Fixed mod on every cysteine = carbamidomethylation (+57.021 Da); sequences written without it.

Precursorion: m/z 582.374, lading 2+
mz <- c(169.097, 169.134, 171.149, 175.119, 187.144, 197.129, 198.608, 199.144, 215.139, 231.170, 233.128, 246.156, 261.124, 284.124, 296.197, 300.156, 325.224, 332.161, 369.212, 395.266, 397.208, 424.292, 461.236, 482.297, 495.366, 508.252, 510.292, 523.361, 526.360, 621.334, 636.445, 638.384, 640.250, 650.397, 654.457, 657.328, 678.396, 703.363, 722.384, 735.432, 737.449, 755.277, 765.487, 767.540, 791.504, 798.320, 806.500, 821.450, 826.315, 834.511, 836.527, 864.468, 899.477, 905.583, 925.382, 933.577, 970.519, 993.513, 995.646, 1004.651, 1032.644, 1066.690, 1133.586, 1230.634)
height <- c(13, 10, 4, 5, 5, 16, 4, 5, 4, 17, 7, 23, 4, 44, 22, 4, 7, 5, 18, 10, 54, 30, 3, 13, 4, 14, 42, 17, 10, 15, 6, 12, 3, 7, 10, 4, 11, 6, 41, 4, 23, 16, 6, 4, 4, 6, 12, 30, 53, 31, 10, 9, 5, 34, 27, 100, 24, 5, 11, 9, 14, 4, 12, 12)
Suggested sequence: PADLIKPVVVI 99%
Mods: none; Chemical formula: C56H98N12O14; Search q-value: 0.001; Stretches of unproven order: P7-V8
Fragment annotation: 169.097 -> b2, 231.170 -> y2, 284.124 -> b3, 296.197 -> int. PVV, 300.156 -> int. ADL, 325.224 -> int. KPV, 369.212 -> a4, 395.266 -> int. PVVV, 397.208 -> b4, 424.292 -> int. KPVV, 482.297 -> a5, 510.292 -> b5, 526.360 -> y5, 638.384 -> b6, 654.457 -> y6, 767.540 -> y7, 834.511 -> b8, 905.583 -> a9, 933.577 -> b9, 995.646 -> y9, 1004.651 -> a10, 1032.644 -> b10, 1066.690 -> y10

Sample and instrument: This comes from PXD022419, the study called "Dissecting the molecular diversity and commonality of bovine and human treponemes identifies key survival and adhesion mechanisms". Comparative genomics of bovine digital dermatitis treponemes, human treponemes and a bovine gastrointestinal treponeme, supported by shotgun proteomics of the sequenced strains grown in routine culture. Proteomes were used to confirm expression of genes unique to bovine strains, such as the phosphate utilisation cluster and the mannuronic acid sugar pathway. Recorded for this sample: organism: Treponema phagedenis; material: cell pellet. The peptides come from proteins digested with trypsin. The data come from Q Exactive.